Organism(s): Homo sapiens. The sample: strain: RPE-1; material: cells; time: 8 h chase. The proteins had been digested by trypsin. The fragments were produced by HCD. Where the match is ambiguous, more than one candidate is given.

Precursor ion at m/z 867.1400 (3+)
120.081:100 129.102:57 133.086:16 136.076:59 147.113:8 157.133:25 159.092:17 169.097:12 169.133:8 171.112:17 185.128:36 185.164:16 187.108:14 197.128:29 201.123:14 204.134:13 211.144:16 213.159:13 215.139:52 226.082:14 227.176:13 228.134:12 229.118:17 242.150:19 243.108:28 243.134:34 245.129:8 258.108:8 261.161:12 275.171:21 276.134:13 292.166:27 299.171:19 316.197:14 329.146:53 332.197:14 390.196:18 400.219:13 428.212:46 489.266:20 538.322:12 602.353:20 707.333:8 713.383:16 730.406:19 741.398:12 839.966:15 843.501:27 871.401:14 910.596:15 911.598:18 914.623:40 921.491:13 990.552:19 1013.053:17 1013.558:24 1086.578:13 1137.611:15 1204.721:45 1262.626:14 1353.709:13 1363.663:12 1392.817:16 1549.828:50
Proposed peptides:
1. LANQFAIYKPVTDFFLQLVDAGK picked at isotope +1 (0.85)
2. other (0.15)
Mods: none
Calculated mass: 2597.3894 Da
Bonds covered: 17 of 22
Protein: Leucine-rich PPR motif-containing protein, mitochondrial (LRPPRC, P42704)
Location: 1244-1266
Organism: Homo sapiens
Precursor neutral mass: 2598.398 Da (M+1 peak)
Stretches of unproven order: L1-A2, A6-Y8, P10-V11, T12-D13
Assigned peaks: 120.081 immonium F | 129.102 y1-H2O | 136.076 immonium Y | 147.113 y1 | 157.133 a2 | 169.133 int PV-CO | 185.128 b2 | 185.164 int LV-CO | 187.108 y2-NH3 | 197.128 int PV | 201.123 int VT | 204.134 y2 | 213.159 int LV | 242.150 int LQ | 243.108 int NQ | 261.161 int FL | 275.171 y3 | 276.134 int QF | 292.166 int YK | 299.171 b3 | 332.197 int FAI | 390.196 y4 | 489.266 y5 | 602.353 y6 | 713.383 y7-NH3 | 730.406 y7 | 741.398 b7-NH3 | 843.501 y8 | 921.491 b8 | 990.552 y9 | 1013.053 y18(2+) | 1013.558 y18(2+) 13C | 1086.578 y19(2+) | 1137.611 y10 | 1353.709 y12 | 1549.828 y14